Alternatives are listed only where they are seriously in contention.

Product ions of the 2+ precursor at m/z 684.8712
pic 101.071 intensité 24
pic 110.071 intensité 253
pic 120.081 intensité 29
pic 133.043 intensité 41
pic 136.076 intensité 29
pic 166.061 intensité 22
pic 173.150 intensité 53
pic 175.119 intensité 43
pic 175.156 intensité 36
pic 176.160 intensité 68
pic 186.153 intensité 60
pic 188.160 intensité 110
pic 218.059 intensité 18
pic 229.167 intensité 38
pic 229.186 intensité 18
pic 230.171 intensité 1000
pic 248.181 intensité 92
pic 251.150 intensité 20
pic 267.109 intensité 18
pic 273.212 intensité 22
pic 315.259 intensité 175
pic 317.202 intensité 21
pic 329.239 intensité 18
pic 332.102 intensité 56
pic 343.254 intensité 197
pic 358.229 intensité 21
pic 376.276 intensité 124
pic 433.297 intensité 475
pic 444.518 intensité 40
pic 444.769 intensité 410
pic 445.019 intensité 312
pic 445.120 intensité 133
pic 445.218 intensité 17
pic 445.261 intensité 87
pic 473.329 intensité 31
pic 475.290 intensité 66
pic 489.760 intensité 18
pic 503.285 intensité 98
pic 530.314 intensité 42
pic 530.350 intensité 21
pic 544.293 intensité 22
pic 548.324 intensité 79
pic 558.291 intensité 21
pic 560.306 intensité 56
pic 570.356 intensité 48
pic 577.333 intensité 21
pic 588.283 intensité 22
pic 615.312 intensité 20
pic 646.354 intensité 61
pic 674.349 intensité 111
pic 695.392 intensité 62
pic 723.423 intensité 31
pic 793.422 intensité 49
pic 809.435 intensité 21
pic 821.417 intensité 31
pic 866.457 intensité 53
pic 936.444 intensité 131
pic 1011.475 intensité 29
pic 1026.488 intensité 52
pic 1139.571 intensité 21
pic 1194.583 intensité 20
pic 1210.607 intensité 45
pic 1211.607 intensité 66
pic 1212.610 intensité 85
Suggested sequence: [+229.1629]-LC[+57.0215]GNFDGK[+229.1629]
Reliability: 99%
PTMs: a TMT 6/10/11-plex tag on the N-terminus, carbamidomethylation on C2 and a TMT 6/10/11-plex tag on K8; Elemental formula: C54[13C]8H99N13[15N]2O17S; Calculated mass: 1367.7273 Da; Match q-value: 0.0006; Specificity: one end was not made by the enzyme
Labelled peaks:
m/z 120.081: F immonium
m/z 133.043: C(cam) immonium
m/z 230.171: whole tag
m/z 315.259: a_1
m/z 332.102: internal-C[+57.0215]GN
m/z 343.254: b_1
m/z 376.276: y_1
m/z 433.297: y_2
m/z 475.290: a_2
m/z 503.285: b_2
m/z 530.314: y_3-H2O
m/z 548.324: y_3
m/z 560.306: b_3
m/z 646.354: a_4
m/z 674.349: b_4
m/z 695.392: y_4
m/z 793.422: a_5
m/z 809.435: y_5
m/z 821.417: b_5
m/z 866.457: y_6
m/z 936.444: b_6
m/z 1026.488: y_7

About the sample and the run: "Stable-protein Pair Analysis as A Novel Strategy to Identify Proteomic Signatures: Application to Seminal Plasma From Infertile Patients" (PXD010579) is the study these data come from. Origin (species): Homo sapiens. Conditions of this sample: material: seminal plasma. The digest was prepared with trypsin. Measured on LTQ Orbitrap Velos (HCD).